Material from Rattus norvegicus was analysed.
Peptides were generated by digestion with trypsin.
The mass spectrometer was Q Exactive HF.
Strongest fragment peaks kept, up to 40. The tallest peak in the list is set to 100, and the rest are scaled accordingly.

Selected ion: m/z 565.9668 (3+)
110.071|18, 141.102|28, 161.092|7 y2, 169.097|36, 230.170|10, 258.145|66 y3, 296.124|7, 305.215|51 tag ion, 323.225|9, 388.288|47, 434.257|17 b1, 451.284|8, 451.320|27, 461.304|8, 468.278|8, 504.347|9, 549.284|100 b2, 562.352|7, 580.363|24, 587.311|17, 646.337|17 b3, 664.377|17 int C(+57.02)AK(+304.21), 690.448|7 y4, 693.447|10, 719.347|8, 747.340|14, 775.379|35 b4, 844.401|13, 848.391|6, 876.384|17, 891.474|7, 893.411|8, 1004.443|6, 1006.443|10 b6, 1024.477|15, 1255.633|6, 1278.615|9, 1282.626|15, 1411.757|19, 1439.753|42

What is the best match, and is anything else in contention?
  (+304.21)-EDPEC(+57.02)AK(+304.21)PAA	99%

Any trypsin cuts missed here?
No.